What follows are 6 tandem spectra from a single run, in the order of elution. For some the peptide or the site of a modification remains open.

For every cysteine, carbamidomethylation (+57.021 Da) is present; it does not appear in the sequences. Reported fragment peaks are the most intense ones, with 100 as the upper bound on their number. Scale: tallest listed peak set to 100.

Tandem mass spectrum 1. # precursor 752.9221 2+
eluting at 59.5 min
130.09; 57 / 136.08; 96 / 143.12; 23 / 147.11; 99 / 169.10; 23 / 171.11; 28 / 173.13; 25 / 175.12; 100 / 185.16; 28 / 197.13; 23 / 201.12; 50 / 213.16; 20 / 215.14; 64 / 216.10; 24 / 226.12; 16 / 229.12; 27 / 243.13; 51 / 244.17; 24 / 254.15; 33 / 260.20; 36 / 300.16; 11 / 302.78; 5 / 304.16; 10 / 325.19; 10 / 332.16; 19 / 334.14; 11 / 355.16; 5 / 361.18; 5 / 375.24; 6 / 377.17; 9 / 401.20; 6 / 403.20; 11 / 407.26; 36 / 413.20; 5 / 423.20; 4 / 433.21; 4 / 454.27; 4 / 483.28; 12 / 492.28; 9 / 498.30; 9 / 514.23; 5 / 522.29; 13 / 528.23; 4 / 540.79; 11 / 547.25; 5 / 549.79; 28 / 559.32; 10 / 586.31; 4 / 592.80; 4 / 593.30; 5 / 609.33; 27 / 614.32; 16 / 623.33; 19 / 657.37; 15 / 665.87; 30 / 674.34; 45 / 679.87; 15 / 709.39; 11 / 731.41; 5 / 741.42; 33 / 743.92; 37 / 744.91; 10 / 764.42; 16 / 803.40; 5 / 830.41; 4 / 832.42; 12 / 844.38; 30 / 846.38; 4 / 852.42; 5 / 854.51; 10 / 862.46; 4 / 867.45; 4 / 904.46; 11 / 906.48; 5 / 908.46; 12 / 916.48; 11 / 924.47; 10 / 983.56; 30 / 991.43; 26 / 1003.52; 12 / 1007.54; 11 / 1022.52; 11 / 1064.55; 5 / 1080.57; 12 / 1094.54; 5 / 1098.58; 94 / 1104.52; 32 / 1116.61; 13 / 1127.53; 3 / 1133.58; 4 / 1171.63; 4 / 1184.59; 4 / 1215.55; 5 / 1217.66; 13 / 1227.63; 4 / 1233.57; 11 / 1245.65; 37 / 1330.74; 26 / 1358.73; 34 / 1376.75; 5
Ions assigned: 130.09 (y(1)-NH3); 147.11 (y(1)); 185.16 (int. LV-CO); 201.12 (int. DL-CO); 213.16 (int. LV); 215.14 (a(2)); 229.12 (int. DL); 243.13 (b(2)); 260.20 (y(2)); 407.26 (y(3)); 483.28 (b(8)-H2O^2); 492.28 (b(8)^2); 498.30 (b(4)); 522.29 (y(4)); 540.79 (b(9)-H2O^2); 549.79 (b(9)^2); 614.32 (b(10)-H2O^2); 623.33 (b(10)^2); 679.87 (b(11)^2); 741.42 (b(6)); 743.92 (prec-H2O^2); 764.42 (y(6)); 854.51 (b(7)); 983.56 (b(8)); 1007.54 (y(8)); 1080.57 (b(9)-H2O); 1098.58 (b(9)); 1217.66 (a(10)); 1227.63 (b(10)-H2O); 1245.65 (b(10)); 1330.74 (a(11)); 1358.73 (b(11))
Peptide candidates:
1) ELVRKDLQ(deam)N(deam)FLK [0.99]

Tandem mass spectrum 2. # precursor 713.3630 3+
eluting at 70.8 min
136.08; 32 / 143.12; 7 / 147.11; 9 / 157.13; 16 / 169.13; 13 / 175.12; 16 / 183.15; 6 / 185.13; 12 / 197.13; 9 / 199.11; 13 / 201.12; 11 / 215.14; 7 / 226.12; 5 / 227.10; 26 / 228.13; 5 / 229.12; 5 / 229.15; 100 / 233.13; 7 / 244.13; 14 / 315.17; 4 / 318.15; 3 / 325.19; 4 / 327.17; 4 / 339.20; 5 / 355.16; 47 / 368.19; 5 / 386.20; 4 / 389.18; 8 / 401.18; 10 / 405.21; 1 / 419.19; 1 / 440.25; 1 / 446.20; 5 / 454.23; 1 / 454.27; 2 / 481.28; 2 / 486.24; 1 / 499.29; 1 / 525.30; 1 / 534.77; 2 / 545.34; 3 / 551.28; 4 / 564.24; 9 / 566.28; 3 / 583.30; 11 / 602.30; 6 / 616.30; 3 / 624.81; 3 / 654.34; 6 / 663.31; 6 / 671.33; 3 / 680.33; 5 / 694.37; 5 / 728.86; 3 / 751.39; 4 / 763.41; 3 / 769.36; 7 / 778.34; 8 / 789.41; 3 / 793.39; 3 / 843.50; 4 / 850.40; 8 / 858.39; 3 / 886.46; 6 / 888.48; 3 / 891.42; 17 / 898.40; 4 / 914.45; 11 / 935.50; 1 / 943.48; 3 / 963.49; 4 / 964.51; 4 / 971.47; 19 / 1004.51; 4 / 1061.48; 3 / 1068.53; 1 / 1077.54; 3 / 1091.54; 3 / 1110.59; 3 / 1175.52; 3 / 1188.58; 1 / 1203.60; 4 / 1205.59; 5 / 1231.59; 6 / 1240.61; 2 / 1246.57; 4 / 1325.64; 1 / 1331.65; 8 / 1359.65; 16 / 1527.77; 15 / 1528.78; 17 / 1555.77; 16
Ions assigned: 136.08 (immonium Y); 143.12 (a(2)); 229.15 (y(2)); 318.15 (int. YGP); 325.19 (int. QPV); 339.20 (y(3)-H2O); 355.16 (int. PEQ); 389.18 (int. PYQ); 446.20 (int. GPYQ); 454.23 (int. VPEQ); 486.24 (b(9)^2); 534.77 (b(10)^2); 551.28 (int. PVPEQ); 566.28 (y(5)-NH3); 583.30 (y(5)); 616.30 (b(11)^2); 671.33 (b(12)-H2O^2); 680.33 (b(12)^2); 694.37 (b(6)); 728.86 (b(13)^2); 751.39 (b(7)); 886.46 (a(8)); 914.45 (b(8)); 943.48 (a(9)); 971.47 (b(9)); 1068.53 (b(10)); 1203.60 (a(11)); 1231.59 (b(11)); 1331.65 (a(12)); 1359.65 (b(12)); 1527.77 (a(14)); 1528.78 (a(14) M+1); 1555.77 (b(14))
Peptide candidates:
1) IGRFGYGYGPYQPVPEQPL [0.99]

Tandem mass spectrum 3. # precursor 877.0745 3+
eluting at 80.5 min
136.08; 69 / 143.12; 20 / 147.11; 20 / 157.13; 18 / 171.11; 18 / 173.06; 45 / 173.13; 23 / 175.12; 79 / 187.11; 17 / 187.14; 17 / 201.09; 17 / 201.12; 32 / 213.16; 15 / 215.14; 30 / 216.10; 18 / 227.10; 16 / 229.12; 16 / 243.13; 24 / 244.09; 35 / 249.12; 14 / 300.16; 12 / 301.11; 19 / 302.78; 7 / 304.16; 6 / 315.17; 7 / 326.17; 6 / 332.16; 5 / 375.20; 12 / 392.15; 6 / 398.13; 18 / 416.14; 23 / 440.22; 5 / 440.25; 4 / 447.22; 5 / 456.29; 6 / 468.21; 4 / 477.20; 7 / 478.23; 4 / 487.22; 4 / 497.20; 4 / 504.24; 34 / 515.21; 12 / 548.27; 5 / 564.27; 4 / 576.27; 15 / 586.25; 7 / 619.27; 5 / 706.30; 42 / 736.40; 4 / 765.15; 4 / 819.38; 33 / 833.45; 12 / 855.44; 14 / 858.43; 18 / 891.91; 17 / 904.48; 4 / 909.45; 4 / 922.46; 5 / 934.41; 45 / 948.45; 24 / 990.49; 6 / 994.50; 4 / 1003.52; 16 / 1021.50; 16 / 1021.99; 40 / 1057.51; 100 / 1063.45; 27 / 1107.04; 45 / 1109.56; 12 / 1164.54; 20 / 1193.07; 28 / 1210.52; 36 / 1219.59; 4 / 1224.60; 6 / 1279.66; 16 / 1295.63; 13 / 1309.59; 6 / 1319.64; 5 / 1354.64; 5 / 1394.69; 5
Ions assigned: 143.12 (int. VA-CO); 171.11 (int. VA); 173.06 (b(2)); 173.13 (int. TV-CO); 175.12 (y(1)); 201.09 (int. EA); 201.12 (int. TV); 216.10 (a(3)); 229.12 (int. DL); 244.09 (b(3)); 301.11 (b(4)); 304.16 (y(2)); 375.20 (y(3)); 392.15 (int. FED); 398.13 (b(5)-H2O); 416.14 (b(5)); 487.22 (y(4)-NH3); 497.20 (b(6)-H2O); 504.24 (y(4)); 515.21 (b(6)); 586.25 (b(7)); 619.27 (y(5)); 706.30 (y(6)); 819.38 (y(7)); 891.91 (y(15)^2); 934.41 (y(8)); 948.45 (y(16)^2); 1021.99 (y(17)^2); 1057.51 (y(18)^2); 1063.45 (y(9)); 1107.04 (y(19)^2); 1164.54 (y(20)^2); 1193.07 (y(21)^2); 1210.52 (y(10)); 1219.59 (y(22)-H2O^2); 1309.59 (y(11))
Peptide candidates:
1) DGAGDVAFIRESTVFEDLSDEAER as its M+1 isotope [0.99]

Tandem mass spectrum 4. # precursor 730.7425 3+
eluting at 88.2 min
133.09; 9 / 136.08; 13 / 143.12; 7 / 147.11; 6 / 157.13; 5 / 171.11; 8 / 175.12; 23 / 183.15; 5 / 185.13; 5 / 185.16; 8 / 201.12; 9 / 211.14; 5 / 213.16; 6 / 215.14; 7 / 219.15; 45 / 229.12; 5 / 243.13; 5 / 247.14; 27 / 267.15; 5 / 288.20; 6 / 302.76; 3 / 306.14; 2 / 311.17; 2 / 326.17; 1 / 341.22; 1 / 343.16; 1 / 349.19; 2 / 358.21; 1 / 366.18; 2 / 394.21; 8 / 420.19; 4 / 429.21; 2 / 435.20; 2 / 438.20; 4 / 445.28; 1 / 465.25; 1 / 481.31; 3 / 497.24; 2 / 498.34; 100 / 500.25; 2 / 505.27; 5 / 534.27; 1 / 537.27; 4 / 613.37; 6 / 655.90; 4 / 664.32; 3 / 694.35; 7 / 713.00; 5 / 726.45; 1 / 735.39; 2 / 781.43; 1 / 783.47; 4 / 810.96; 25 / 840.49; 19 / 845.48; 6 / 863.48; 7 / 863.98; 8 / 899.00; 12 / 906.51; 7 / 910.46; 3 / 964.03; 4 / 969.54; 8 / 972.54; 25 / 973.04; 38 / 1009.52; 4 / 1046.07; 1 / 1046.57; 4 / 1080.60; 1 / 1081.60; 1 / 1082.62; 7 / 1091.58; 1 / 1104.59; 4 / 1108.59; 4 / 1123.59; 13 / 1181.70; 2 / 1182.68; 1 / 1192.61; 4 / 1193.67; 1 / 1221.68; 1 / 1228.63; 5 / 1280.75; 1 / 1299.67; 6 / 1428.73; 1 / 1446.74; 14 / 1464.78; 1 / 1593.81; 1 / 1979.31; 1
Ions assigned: 143.12 (int. GI-CO); 171.11 (int. GI); 175.12 (y(1)); 183.15 (int. PI-CO); 185.16 (int. VL-CO); 201.12 (int. ID-CO); 211.14 (int. PI); 213.16 (int. VL); 215.14 (int. LE-CO); 219.15 (a(2)); 229.12 (int. ID); 243.13 (int. LE); 247.14 (b(2)); 288.20 (y(2)); 306.14 (int. FAS); 326.17 (int. IDP); 343.16 (int. GGID); 366.18 (int. FFA); 394.21 (b(3)); 465.25 (b(4)); 481.31 (y(4)-NH3); 498.34 (y(4)); 505.27 (b(8)^2); 534.27 (b(5)-H2O); 613.37 (y(5)); 726.45 (y(6)); 783.47 (y(7)); 810.96 (y(14)-H2O^2); 840.49 (y(8)); 863.48 (y(15)^2); 863.98 (y(15)^2 M+1); 899.00 (y(16)^2); 910.46 (b(7)); 964.03 (y(17)-NH3^2); 969.54 (y(9)); 972.54 (y(17)^2); 973.04 (y(17)^2 M+1); 1009.52 (b(8)); 1046.07 (y(18)^2); 1080.60 (a(9)); 1081.60 (a(9) M+1); 1082.62 (y(10)); 1108.59 (b(9)); 1181.70 (y(11)); 1221.68 (b(10)); 1280.75 (y(12)); 1446.74 (b(13)-H2O)
Peptide candidates:
1) VFFASW(ox)RVVLEGGIDPILR [0.75]

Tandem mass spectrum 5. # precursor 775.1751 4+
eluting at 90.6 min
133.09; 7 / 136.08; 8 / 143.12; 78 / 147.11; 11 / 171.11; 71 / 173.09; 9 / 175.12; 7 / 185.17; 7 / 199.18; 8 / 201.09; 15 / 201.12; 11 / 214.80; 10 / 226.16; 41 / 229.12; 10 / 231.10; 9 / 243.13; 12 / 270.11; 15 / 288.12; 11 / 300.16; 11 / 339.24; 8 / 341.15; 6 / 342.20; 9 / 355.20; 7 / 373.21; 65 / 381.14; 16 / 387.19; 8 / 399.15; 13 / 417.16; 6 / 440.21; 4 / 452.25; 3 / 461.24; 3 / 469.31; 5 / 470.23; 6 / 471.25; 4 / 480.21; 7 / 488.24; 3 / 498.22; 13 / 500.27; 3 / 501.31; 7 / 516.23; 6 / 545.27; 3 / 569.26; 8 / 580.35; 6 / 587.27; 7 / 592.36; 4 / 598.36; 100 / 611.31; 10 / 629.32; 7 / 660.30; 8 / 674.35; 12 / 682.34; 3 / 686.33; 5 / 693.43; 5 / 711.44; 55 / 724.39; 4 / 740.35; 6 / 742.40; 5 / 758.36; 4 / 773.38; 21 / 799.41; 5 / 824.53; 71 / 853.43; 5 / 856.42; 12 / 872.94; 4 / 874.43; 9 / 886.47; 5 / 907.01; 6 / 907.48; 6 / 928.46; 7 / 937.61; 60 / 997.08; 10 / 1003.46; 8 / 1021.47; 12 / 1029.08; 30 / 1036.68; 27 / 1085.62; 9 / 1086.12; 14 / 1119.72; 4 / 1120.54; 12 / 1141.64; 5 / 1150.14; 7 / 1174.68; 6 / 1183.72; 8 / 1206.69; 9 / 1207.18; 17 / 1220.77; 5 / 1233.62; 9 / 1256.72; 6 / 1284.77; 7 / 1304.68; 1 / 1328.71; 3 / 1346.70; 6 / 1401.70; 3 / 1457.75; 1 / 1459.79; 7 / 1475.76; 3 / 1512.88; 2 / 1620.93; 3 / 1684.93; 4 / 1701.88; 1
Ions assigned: 143.12 (a(2)); 147.11 (y(1)); 171.11 (b(2)); 173.09 (int. AE-CO); 201.09 (int. AE); 201.12 (int. Q(deam)V-CO); 226.16 (int. PK); 229.12 (int. Q(deam)V); 231.10 (int. TQ(deam)); 243.13 (int. LE); 270.11 (int. EGT-H2O); 288.12 (int. EGT); 300.16 (b(3)); 339.24 (int. LPK); 342.20 (int. Q(deam)VL); 355.20 (y(3)-H2O); 373.21 (y(3)); 387.19 (int. GTQ(deam)V); 417.16 (int. EGTQ(deam)); 440.21 (b(5)-H2O); 452.25 (int. PKPE); 461.24 (int. ITM(ox)V); 469.31 (y(8)^2); 471.25 (int. Q(deam)VLE); 501.31 (y(4)); 545.27 (int. PFKGD); 569.26 (b(6)-H2O); 580.35 (y(5)-H2O); 587.27 (b(6)); 592.36 (y(10)^2); 598.36 (y(5)); 660.30 (int. PFKGDD); 686.33 (b(7)); 693.43 (y(6)-H2O); 711.44 (y(6)); 824.53 (y(7)); 907.01 (y(16)^2); 928.46 (b(9)); 937.61 (y(8)); 997.08 (y(18)-CH4SO^2); 1029.08 (y(18)^2); 1036.68 (y(9)); 1085.62 (y(19)^2); 1086.12 (y(19)^2 M+1); 1119.72 (y(10)-CH4SO); 1150.14 (y(20)^2); 1174.68 (y(21)-CH4SO^2); 1183.72 (y(10)); 1206.69 (y(21)^2); 1207.18 (y(21)^2 M+1); 1220.77 (y(11)-CH4SO); 1284.77 (y(11)); 1512.88 (y(13)); 1620.93 (y(15)-CH4SO); 1684.93 (y(15))
Peptide candidates:
1) VAEGTQ(deam)VLELPFKGDDITM(ox)VLILPKPEK [0.99]

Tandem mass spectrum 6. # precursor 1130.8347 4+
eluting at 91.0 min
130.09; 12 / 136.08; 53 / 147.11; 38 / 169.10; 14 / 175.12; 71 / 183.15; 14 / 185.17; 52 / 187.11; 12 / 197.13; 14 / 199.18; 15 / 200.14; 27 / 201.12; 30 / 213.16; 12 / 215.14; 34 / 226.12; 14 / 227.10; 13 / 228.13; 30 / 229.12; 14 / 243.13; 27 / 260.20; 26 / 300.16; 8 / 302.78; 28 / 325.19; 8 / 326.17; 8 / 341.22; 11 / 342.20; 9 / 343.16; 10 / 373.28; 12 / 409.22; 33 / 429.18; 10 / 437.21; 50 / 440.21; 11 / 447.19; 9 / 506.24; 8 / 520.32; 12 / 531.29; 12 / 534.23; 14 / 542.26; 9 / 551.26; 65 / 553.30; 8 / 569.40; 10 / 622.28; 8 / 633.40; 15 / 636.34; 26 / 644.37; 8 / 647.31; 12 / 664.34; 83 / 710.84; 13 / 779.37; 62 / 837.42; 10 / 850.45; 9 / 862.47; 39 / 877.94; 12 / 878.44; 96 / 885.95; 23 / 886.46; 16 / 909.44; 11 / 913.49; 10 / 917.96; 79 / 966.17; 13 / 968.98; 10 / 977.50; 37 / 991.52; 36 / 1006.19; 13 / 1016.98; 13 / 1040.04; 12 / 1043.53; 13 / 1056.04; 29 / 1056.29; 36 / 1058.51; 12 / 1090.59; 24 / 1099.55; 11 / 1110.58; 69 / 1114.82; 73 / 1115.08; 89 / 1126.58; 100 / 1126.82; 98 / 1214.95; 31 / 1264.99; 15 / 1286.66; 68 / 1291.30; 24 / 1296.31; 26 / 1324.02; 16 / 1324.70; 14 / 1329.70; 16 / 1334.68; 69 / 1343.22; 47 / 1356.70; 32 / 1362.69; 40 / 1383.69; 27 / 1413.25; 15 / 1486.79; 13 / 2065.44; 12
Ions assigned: 175.12 (y(1)); 200.14 (a(2)); 228.13 (b(2)); 341.22 (b(3)); 553.30 (b(5)-CH4SO); 647.31 (y(5)-NH3); 664.34 (y(5)); 779.37 (y(6)); 878.44 (y(7)); 991.52 (y(8)); 1356.70 (y(24)^2); 1413.25 (y(25)^2)
Peptide candidates:
1) NLLEM(ox)TFECQNLGKLTTVQIGHDNSGLLAKWLVDCVMVR as its M+1 isotope [0.45]
2) N(deam)LLEM(ox)TFECQNLGKLTTVQIGHDNSGLLAKWLVDCVMVR [0.10]

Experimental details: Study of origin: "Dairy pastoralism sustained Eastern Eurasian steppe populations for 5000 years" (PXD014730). The biological material was derived from Homo sapiens. Dental calculus demineralized, proteins extracted with a modified SP3 protocol, digested and analysed by LC-MS/MS on a Thermo Q Exactive. Recorded for this sample: material: dental calculus; extract: demineralized, SP3 protein extraction. Digest: trypsin. The instrument used was Q Exactive.